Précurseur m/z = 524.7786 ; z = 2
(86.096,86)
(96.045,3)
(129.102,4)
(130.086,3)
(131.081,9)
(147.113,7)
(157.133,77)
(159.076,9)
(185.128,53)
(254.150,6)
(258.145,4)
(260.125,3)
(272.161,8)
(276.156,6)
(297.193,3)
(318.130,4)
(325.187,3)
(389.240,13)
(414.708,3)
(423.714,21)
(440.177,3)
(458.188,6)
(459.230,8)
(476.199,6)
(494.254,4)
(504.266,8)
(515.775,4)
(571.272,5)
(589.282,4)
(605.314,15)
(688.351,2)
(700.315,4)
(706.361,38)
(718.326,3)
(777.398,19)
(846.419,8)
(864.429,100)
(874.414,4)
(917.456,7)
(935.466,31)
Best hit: LASATTDLEK
Probability: 0.99
PTMs: none
Elemental formula: C44H77N11O18
Intensity explained: 92%
Bonds covered: 9 of 9
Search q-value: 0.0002
Protein: ATP synthase subunit delta', mitochondrial (At5g47030, Q96252)
Protein positions: 175-184
Taxon: Arabidopsis thaliana
Residues the ladder does not order: none
Interpreted peaks:
(86.096,86) [imm. L/I]
(96.045,3) [?]
(129.102,4) [y1-H2O]
(130.086,3) [y1-NH3]
(131.081,9) [internal-AS-CO]
(147.113,7) [y1]
(157.133,77) [a2]
(159.076,9) [internal-AS]
(185.128,53) [b2]
(254.150,6) [b3-H2O]
(258.145,4) [y2-H2O]
(260.125,3) [internal-SAT]
(272.161,8) [b3]
(276.156,6) [y2]
(297.193,3) [?]
(318.130,4) [internal-TTD]
(325.187,3) [b4-H2O]
(389.240,13) [y3]
(414.708,3) [?]
(423.714,21) [y8-H2O 2+]
(440.177,3) [?]
(458.188,6) [?]
(459.230,8) [y9-H2O 2+]
(476.199,6) [?]
(494.254,4) [?]
(504.266,8) [y4]
(515.775,4) [p-H2O 2+]
(571.272,5) [?]
(589.282,4) [?]
(605.314,15) [y5]
(688.351,2) [y6-H2O]
(700.315,4) [?]
(706.361,38) [y6]
(718.326,3) [?]
(777.398,19) [y7]
(846.419,8) [y8-H2O]
(864.429,100) [y8]
(874.414,4) [?]
(917.456,7) [y9-H2O]
(935.466,31) [y9]

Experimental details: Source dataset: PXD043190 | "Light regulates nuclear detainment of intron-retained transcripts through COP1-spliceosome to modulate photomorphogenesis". The sample was obtained from Arabidopsis thaliana. Recorded for this sample: genotype: DCS3 overexpression (HA tag); treatment: immunoprecipitation bait DCS3 (HA tag). Cleavage enzyme: trypsin. Acquisition: HCD on Orbitrap Fusion.